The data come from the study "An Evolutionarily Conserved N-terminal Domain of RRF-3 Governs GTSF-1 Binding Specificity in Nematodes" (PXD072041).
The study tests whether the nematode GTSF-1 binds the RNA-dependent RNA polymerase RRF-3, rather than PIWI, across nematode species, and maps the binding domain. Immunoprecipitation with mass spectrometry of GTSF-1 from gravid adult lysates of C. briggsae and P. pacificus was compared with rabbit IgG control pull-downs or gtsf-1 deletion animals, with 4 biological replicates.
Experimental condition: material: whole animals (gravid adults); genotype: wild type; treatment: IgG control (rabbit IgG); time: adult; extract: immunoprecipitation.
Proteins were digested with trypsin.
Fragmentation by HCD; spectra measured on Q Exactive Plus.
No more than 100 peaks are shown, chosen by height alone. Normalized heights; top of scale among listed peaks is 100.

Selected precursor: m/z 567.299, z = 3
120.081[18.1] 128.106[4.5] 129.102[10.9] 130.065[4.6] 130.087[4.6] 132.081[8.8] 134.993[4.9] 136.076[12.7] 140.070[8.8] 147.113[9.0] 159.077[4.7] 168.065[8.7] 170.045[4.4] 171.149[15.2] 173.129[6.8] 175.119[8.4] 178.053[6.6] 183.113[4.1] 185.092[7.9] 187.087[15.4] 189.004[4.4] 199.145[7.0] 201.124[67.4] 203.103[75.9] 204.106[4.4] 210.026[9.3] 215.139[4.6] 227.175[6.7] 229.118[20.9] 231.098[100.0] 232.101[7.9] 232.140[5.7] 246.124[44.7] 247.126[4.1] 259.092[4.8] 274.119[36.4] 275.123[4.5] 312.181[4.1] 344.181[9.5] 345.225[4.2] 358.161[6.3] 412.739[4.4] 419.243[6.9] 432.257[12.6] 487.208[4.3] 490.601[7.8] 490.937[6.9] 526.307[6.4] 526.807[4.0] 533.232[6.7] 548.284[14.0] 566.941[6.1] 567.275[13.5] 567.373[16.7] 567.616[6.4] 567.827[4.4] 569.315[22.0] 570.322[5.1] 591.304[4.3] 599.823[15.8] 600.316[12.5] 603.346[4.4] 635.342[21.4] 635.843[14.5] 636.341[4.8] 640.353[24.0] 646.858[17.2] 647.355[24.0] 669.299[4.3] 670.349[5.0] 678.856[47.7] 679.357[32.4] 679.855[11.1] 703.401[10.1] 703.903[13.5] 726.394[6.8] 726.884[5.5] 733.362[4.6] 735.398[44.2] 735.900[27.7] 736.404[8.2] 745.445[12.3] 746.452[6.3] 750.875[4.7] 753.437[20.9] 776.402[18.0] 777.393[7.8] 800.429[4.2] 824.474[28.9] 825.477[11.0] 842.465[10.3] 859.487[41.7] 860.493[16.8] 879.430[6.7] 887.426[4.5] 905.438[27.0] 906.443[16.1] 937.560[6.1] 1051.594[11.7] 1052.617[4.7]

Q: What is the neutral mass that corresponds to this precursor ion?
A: The expression (m/z − 1.00728) × 3 evaluates to 1698.875 Da.

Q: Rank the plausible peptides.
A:
* TELSAM(ox)NLALAHSLGR	0.99

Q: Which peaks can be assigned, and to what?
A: int SA at 159.077, int LS-CO at 173.129, y1 at 175.119, int LS-H2O at 183.113, int LS at 201.124, a2 at 203.103, a2 isotope at 204.106, b2 at 231.098, b2 isotope at 232.101, y2 at 232.140, b3 at 344.181, y3 at 345.225, y8^2+ at 412.739, y4 at 432.257, y14^3+ at 490.601, y14^3+ isotope at 490.937, y10^2+ at 526.307, y10^2+ isotope at 526.807, y11-CH4SO^2+ at 567.827, y5 at 569.315, y5 isotope at 570.322, y11-NH3^2+ at 591.304, y11^2+ at 599.823, y12^2+ at 635.342, y12^2+ isotope at 635.843, y12^2+ 2nd isotope at 636.341, y6 at 640.353, y13-CH4SO^2+ at 646.858, y13-CH4SO^2+ isotope at 647.355, y13-NH3^2+ at 670.349, y13^2+ at 678.856, y13^2+ isotope at 679.357, y13^2+ 2nd isotope at 679.855, y14-CH4SO^2+ at 703.401, y14-CH4SO^2+ isotope at 703.903, y14-H2O^2+ at 726.394, y14-NH3^2+ at 726.884, y14^2+ at 735.398, y14^2+ isotope at 735.900, y14^2+ 2nd isotope at 736.404, y7 at 753.437, y8 at 824.474, y8 isotope at 825.477, y9 at 937.560, y10 at 1051.594